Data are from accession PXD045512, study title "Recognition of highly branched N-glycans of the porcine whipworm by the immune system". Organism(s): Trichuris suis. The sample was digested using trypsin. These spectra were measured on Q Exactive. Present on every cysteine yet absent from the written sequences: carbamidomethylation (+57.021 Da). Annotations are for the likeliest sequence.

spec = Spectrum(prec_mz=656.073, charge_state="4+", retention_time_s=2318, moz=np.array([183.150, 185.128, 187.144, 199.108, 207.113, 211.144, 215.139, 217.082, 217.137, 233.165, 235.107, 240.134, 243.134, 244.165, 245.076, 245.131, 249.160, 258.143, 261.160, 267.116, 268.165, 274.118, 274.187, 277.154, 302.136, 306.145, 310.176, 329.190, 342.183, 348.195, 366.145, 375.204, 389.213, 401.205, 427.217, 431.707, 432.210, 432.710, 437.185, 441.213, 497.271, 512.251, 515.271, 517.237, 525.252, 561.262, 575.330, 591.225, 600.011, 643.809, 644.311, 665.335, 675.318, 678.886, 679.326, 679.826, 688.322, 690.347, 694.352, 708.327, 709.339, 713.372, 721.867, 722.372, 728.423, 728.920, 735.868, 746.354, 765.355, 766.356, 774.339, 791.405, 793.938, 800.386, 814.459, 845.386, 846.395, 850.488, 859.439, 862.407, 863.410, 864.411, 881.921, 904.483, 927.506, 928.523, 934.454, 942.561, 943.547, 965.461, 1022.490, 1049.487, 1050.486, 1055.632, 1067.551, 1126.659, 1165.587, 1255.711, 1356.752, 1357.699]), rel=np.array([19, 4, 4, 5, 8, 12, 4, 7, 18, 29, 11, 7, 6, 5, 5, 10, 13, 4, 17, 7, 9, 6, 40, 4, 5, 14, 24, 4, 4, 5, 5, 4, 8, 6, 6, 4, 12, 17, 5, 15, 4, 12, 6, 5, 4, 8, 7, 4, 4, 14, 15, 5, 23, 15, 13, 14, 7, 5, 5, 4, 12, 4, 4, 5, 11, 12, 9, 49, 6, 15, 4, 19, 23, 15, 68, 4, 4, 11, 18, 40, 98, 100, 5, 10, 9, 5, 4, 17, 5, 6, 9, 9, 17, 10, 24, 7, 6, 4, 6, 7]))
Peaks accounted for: y2 +YK 310.176, y3 +M 441.213, y4 +A 512.251, y5 +Y 675.318, y6 +A 746.354, y7 +L 859.439, y8 +Y 1022.490, b2 +KE 258.143, b6 713.372, b11^2 643.809, b12^2 +A 679.326, b13^2 +L 735.868, b14^2 +E 800.386, b15^2 +Y 881.921, b2-18 240.134, b4-18 497.271, b6-18^2 348.195, b17-17^2 965.461, b11^2 iso1 644.311, b12^2 iso1 679.826
Best hit: KEKEPTIDETDALEYLAYAMYK
Match probability: 99%
Mods: none
Chemical formula: C118H181N25O40S
Calculated monoisotopic mass: 2620.2618 Da
Share of listed intensity explained: 21%
Bonds covered: 12 of 21
Protein: procollagen-proline 4-dioxygenase (M513_11518, A0A085LRK3)
Species: Trichuris suis
Order taken from the database: K1-E2, K3-T6, I7-D11, Y21-K22
Further peaks fit a co-eluting peptide: IMYLTDWTLR, 2+, precursor 656.34. Ions: b2 245.131, y4 575.330, y6 791.405, y7 904.483, y8 1067.551